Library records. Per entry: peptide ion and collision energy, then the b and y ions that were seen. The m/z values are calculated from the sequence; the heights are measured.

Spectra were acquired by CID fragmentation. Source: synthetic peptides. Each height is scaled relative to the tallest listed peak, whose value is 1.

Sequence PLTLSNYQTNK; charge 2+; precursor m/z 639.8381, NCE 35
mz=211.144 int=0.120 = b2
mz=261.156 int=0.070 = y2
mz=312.192 int=0.180 = b3
mz=327.166 int=0.040 = y5++
mz=362.203 int=0.130 = y3
mz=425.276 int=0.130 = b4
mz=427.704 int=0.040 = y7++
mz=484.246 int=0.070 = y8++
mz=490.262 int=0.160 = y4
mz=512.308 int=0.080 = b5
mz=591.312 int=0.180 = y10++
mz=626.351 int=0.130 = b6
mz=653.325 int=0.140 = y5
mz=767.368 int=0.260 = y6
mz=789.414 int=0.140 = b7
mz=854.400 int=0.720 = y7
mz=917.473 int=0.150 = b8
mz=967.484 int=0.280 = y8
mz=1018.520 int=0.070 = b9
mz=1068.532 int=1.000 = y9
mz=1132.563 int=0.100 = b10
mz=1181.616 int=0.070 = y10

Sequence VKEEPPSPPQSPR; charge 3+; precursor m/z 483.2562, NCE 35
mz=228.171 int=0.030 = b2
mz=292.661 int=0.040 = y5++
mz=340.684 int=0.030 = b6++
mz=341.188 int=1.000 = y6++
mz=357.213 int=0.010 = b3
mz=359.204 int=0.030 = y3
mz=384.704 int=0.130 = y7++
mz=433.230 int=0.130 = y8++
mz=486.256 int=0.040 = b4
mz=487.262 int=0.030 = y4
mz=545.282 int=0.020 = b10++
mz=583.309 int=0.030 = b5
mz=584.315 int=0.340 = y5
mz=610.799 int=0.030 = y11++
mz=680.361 int=0.010 = b6
mz=681.368 int=0.150 = y6
mz=767.393 int=0.360 = b7
mz=768.400 int=0.190 = y7
mz=865.453 int=0.010 = y8

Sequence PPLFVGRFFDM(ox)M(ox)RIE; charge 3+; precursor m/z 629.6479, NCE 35
mz=554.334 int=0.077 = b5
mz=588.814 int=0.461 = b10++
mz=667.305 int=0.231 = y10++
mz=711.316 int=0.231 = y5
mz=716.839 int=0.385 = y11++
mz=790.373 int=1.000 = y12++
mz=846.915 int=0.615 = y13++
mz=895.442 int=1.000 = y14++

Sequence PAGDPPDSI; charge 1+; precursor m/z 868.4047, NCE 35
mz=431.214 int=0.030 = y4
mz=528.266 int=1.000 = y5
mz=643.293 int=0.010 = y6
mz=650.278 int=0.080 = b7
mz=700.315 int=0.020 = y7
mz=737.310 int=0.050 = b8